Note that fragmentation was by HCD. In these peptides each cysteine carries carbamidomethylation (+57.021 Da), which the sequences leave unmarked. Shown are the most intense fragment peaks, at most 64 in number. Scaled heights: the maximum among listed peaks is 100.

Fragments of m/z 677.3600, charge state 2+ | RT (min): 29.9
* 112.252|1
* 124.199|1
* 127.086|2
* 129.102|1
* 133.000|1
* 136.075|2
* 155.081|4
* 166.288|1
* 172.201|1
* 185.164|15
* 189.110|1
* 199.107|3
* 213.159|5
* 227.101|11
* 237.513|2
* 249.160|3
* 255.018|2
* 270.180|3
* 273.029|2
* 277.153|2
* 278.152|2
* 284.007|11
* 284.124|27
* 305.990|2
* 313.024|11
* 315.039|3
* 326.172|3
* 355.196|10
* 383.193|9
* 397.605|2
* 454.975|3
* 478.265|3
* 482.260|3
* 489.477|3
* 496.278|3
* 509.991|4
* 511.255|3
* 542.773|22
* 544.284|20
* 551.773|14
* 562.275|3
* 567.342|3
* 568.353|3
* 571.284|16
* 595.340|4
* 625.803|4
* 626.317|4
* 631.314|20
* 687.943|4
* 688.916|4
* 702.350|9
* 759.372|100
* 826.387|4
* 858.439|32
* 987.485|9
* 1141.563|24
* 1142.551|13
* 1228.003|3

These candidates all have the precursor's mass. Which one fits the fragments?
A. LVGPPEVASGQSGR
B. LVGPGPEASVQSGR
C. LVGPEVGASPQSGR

The answer is C. Compare the matched b and y ions: 6 for A, 6 for B and 13 for C.

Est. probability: 0.99
Labelled peaks:
ion	m/z
GP-CO internal	127.086
GP internal	155.081
a2	185.164
PE-CO internal	199.107
b2	213.159
PE internal	227.101
b3	270.180
GPE internal	284.124
PEV internal	326.172
VGPE internal	383.193
b5-H2O	478.265
b5	496.278
y11++	542.773
y5	544.284
y12-H2O++	562.275
y12++	571.284
b6	595.340
y6	631.314
y7	702.350
y8	759.372
y9	858.439
y10	987.485
y12	1141.563